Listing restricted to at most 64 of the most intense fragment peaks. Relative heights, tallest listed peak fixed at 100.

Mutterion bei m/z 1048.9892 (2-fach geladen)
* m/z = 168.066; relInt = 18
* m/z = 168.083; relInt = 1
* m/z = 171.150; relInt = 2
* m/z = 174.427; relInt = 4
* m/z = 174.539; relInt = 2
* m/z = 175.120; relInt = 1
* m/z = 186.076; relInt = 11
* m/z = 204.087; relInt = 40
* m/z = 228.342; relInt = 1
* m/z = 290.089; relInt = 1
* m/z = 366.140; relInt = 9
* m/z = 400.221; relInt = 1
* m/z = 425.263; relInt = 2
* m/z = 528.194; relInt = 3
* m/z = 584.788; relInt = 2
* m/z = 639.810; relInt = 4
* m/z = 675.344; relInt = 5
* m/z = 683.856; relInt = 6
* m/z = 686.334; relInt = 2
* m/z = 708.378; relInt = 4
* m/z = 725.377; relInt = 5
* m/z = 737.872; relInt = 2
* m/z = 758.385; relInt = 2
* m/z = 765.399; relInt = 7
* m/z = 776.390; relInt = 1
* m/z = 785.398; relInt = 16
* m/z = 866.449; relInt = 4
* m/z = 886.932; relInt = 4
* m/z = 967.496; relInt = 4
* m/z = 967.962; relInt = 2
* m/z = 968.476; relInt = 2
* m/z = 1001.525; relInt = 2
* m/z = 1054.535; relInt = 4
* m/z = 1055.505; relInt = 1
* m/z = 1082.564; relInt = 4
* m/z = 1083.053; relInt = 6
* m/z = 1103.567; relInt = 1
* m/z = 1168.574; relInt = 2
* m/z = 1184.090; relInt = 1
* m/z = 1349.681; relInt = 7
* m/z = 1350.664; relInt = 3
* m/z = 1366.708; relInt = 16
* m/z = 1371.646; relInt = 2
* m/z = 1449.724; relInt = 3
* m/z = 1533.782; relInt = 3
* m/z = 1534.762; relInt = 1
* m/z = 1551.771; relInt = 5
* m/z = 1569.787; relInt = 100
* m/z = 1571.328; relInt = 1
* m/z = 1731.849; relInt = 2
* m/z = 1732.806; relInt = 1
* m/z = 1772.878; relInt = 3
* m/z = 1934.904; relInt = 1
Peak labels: y1 = 175.120, y3 = 425.263, y6 = 708.378, y7 = 765.399, y8 = 866.449, y9 = 967.496, y10 = 1054.535, y11 = 1168.574, y11^2 = 584.788, b4 = 400.221, a2 = 171.150, HexNAc-2H2O oxonium = 168.066, HexNAc-H2O oxonium = 186.076, HexNAc oxonium = 204.087, HexHexNAc oxonium = 366.140, Hex2HexNAc oxonium = 528.194, Y0^2 = 683.856, Y1^2 = 785.398, Y2^2 = 886.932, Y3^2 = 967.962, Y0 = 1366.708, Y1 = 1569.787, Y2 = 1772.878, Y3 = 1934.904
Call: VVN(+730.26)STTGPGEHLR
Conf.: 0.90
Lower-ranked matches: none in contention
Modifications: an N-glycan of composition HexNAc2Hex2 on N3; Formula: C85H141N21O40; Calculated mass: 2095.9645 Da; Protein's organism: Mus musculus; Precursor neutral mass: 2095.964 Da; Residues whose order the peaks leave open: P8-E10, H11-L12

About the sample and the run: Species of origin: Mus musculus. Recorded for this sample: material: platelet lysate; extract: HILIC glycopeptide enrichment of tryptic peptides. The peptides come from proteins digested with trypsin. Fragmentation by HCD; spectra measured on Orbitrap Exploris 480.